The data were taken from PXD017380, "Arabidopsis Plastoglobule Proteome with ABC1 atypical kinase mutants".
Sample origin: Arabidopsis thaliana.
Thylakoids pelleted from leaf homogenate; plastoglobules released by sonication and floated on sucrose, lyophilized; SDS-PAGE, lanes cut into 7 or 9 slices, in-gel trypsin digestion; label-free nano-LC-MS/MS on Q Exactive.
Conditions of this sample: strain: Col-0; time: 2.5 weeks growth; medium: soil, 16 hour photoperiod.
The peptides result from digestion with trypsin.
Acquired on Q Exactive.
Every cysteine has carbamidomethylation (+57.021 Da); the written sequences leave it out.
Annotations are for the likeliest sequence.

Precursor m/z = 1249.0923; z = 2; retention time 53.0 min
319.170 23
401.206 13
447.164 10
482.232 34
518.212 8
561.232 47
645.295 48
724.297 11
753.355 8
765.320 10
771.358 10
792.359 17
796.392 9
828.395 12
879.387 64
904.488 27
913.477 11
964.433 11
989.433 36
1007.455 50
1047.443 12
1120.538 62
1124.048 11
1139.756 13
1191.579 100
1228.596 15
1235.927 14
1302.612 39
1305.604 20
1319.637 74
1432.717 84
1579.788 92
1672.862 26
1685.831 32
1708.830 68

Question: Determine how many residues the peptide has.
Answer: Residues: 21.

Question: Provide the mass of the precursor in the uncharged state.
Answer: 2496.170 Da, the result of (m/z minus 1.00728) times 2.

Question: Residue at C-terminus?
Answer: K (lysine).

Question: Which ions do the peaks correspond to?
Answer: y4 482.232 | y5 645.295 | y6 792.359 | y7 879.387 | y8 1007.455 | y9 1120.538 | y10 1191.579 | y11 1319.637 | y12 1432.717 | y13 1579.788 | y14 1708.830 | b4 401.206 | y8-18 989.433 | y11-17 1302.612 | b9-18 1047.443

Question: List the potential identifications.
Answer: TIGEMEQEFLQALQSFYYDGK
ID confidence: 0.99
Competing matches: n/a

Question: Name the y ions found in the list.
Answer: y4, y5, y6, y7, y8, y9, y10, y11, y12, y13 and y14.

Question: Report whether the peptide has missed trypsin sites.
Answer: No site was missed.

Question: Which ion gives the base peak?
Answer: The ion observed at m/z 1191.579 is y10. It represents the last 10 residues (ALQSFYYDGK), charge 1+.